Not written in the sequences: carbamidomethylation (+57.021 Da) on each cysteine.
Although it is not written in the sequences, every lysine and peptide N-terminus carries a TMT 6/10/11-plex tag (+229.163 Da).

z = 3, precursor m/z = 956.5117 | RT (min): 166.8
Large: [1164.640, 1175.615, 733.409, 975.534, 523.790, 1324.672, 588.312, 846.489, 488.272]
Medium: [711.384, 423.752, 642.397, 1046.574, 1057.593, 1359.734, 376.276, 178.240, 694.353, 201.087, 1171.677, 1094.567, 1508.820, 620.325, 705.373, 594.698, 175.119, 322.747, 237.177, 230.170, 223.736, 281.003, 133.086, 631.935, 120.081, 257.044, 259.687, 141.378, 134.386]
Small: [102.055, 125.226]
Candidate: FGEGLLEAELAALCPATLAPYYLR [0.90]
Precursor mass error: -0.3 ppm
Intensity explained: 57%
Bonds covered: 11 of 23
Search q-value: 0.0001
Observed mass: 2866.513 Da
Order not shown by the fragments: F1-G4, L10-A11, A12-L13, P15-A19, P20-L23
Annotated peaks: Imm-E (102.055), Imm-F (120.081), y1 (175.119), int(EA) (201.087), tag ion (230.170), b4 (620.325), y5-NH3 (694.353), y5 (711.384), b5 (733.409), b6 (846.489), b7 (975.534), b8 (1046.574), y10 (1164.640), b9 (1175.615), y11 (1324.672), b11 (1359.734)

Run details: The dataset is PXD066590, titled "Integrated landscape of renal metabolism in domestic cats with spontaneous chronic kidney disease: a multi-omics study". Sample organism: Felis catus. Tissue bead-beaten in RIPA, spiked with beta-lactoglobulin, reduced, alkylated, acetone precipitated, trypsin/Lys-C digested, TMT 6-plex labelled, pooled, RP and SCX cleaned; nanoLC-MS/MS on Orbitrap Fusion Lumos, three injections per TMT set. Experimental condition: material: kidney medulla. Enzyme used for proteolysis: trypsin. What were the spectra measured on? Orbitrap Fusion Lumos.